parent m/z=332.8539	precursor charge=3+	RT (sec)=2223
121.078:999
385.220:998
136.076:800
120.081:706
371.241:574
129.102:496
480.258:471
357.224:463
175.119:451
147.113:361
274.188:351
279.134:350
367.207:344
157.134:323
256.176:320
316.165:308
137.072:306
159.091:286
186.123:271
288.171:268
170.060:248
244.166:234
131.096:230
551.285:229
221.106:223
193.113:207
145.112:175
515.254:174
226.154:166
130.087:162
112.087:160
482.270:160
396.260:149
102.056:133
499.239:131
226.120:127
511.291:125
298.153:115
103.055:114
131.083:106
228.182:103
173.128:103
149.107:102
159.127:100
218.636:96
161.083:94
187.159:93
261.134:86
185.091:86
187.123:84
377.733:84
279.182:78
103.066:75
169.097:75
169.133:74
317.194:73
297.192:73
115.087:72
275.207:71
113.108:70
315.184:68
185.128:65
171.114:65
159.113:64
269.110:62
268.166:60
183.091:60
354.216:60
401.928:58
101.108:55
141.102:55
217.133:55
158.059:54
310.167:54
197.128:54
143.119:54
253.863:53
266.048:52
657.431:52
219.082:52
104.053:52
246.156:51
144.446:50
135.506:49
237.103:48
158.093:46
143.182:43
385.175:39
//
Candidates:
1. KPAVDDPVR - strong
Mods: none
Chemical formula: C43H73N13O14
Error: -0.1 ppm
Cleavages seen: 7 of 8
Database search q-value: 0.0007
Measured neutral mass: 995.540 Da
Labelled peaks: 175.119 -> y1; 274.188 -> y2; 371.241 -> y3; 186.123 -> y3 2+; 226.154 -> b2; 297.192 -> b3; 396.260 -> b4; 511.291 -> b5; 158.093 -> y1-NH3; 256.176 -> y2-H2O; 354.216 -> y3-NH3; 279.182 -> b3-H2O; 101.108 -> a1; 112.087 -> R-NH3 immonium

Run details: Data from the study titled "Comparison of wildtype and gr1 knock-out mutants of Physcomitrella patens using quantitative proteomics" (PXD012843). The material is from Physcomitrium patens. Conditions of this sample: material: protonema; treatment: high light; time: 1 h; mixed genotypes: wild type background (plastid roGFP2 sensor line) and gr1 knockout. The proteins were cleaved with trypsin. The mass spectrometer used was Q Exactive, with HCD as the fragmentation method.